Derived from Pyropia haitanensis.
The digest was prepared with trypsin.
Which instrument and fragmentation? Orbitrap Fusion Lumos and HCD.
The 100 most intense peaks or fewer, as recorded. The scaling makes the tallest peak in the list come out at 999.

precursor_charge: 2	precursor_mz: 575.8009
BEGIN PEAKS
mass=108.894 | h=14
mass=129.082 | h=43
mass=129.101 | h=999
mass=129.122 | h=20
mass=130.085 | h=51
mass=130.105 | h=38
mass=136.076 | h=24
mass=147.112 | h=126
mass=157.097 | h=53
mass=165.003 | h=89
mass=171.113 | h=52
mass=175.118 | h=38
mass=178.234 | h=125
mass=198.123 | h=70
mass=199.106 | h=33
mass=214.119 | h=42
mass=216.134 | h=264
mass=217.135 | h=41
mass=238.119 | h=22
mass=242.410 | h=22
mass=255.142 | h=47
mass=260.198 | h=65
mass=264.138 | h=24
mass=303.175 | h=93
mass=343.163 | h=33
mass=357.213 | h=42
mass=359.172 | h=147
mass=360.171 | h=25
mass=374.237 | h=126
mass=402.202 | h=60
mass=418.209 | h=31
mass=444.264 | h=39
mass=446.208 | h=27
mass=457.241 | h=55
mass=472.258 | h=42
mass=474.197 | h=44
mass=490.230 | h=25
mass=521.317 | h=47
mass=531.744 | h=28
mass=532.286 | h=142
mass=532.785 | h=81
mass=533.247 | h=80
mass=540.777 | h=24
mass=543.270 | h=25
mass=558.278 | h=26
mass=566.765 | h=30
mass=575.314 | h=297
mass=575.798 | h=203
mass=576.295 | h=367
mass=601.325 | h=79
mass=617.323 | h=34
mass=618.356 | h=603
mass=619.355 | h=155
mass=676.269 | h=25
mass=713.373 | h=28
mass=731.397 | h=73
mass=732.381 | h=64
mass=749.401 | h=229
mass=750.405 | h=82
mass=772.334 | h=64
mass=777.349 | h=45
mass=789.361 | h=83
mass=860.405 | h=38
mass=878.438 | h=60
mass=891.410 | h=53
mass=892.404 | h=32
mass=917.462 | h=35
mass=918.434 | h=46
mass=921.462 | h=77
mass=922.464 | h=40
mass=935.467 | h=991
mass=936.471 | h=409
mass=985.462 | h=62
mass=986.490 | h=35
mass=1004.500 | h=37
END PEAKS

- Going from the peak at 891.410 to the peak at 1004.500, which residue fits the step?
  gap=113.090; residue=leucine or isoleucine (L/I); residue mass=113.084

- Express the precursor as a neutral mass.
  1149.587 Da, calculated as (m/z − 1.00728) × 2.

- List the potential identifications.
  SKGEMPFNLK - 99%

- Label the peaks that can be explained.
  [(129.101, "y(1)-18"), (130.085, "y(1)-17"), (130.105, "y(1)-18 iso1"), (147.112, "y(1)"), (198.123, "b(2)-18"), (199.106, "b(2)-17"), (216.134, "b(2)"), (217.135, "b(2) iso1"), (255.142, "b(3)-18"), (260.198, "y(2)"), (357.213, "y(3)-17"), (359.172, "int(PFN)"), (360.171, "int(PFN) iso1"), (374.237, "y(3)"), (402.202, "b(4)"), (446.208, "b(8)^2"), (472.258, "int(PFNL)"), (521.317, "y(4)"), (532.286, "y(9)^2"), (532.785, "y(9)^2 iso1"), (533.247, "b(5)"), (575.798, "parent^2"), (601.325, "y(5)-17"), (618.356, "y(5)"), (619.355, "y(5) iso1"), (732.381, "y(6)-17"), (749.401, "y(6)"), (750.405, "y(6) iso1"), (777.349, "b(7)"), (878.438, "y(7)"), (891.410, "b(8)"), (917.462, "y(8)-18"), (918.434, "y(8)-17"), (935.467, "y(8)"), (936.471, "y(8) iso1"), (986.490, "b(9)-18"), (1004.500, "b(9)")]

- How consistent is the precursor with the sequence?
  Error in ppm: +1.8 (calculated m/z 575.7999).

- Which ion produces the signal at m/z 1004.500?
  m/z 1004.500 is b(9): the first 9 residues (SKGEMPFNL), charge 1+.

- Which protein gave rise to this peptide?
  Phycobilisome rod-core linker polypeptide cpcG (cpcG, Q1XDC2, Pyropia yezoensis), residues 171 to 180 (not unique: other genes encoding it, 1).

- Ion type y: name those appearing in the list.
  y1, y2, y3, y4, y5, y6, y7, y8 and y9.